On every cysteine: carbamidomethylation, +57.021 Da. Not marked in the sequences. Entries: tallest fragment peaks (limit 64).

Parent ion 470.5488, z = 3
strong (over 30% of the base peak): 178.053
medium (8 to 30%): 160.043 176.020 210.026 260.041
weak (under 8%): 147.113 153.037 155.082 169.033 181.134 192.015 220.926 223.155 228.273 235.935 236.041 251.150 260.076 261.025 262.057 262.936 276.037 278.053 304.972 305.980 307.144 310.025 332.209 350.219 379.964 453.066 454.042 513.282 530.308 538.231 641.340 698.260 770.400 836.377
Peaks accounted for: y1 +K = 147.113 | y2 +C = 307.144 | y5 +GSS = 538.231 | y6 +C = 698.260 | b2 +HL = 251.150 | b3 +V = 350.219 | b4 +Y = 513.282 | b5 +Q = 641.340 | b3-18 = 332.209 | a2 = 223.155
Ranked matches: {"HLVYQACGSSCK": "strong, 90%"}
Modified residues: only the fixed ones
Calculated mass: 1408.6228 Da
Matched intensity: 10%
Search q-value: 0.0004

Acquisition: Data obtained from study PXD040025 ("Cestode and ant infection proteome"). The material is from Temnothorax nylanderi. The proteins were cleaved with trypsin. Instrument: Q Exactive HF; fragmentation: HCD.